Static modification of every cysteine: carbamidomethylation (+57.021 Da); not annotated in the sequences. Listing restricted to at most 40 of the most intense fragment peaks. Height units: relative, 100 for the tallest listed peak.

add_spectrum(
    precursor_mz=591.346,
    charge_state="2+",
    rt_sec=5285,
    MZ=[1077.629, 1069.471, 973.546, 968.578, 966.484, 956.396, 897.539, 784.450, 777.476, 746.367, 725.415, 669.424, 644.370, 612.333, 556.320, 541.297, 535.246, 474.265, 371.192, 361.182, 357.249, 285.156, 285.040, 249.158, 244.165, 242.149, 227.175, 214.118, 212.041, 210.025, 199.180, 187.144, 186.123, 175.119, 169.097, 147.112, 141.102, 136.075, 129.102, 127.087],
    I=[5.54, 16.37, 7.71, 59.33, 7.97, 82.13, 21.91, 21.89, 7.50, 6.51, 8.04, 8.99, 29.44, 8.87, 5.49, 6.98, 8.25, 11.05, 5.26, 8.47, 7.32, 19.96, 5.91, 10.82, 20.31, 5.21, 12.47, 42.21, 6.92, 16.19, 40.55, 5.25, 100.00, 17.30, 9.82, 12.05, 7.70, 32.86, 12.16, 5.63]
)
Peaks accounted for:
ion	m/z
y1-H2O	129.10
y1	147.11
a2	186.12
b2	214.12
internal LQ	242.15
y2	244.17
b3	285.16
y3	357.25
internal ALDA	371.19
y6	669.42
y7	784.45
y8	897.54
y9	968.58
Peptide: NVALDALQLPK (confidence 99%)
Elemental formula: C53H92N14O16 | Bonds covered: 7 of 10 | Measured neutral mass: 1180.677 Da

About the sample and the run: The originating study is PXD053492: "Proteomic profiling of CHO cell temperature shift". Species of origin: Cricetulus griseus. The sample: strain: CHO-K1 (monoclonal antibody producing); material: cells; medium: SFM-II; treatment: temperature shift to 31 °C. The proteins had been digested by trypsin. The spectra come from Orbitrap Eclipse, and fragmentation was by HCD.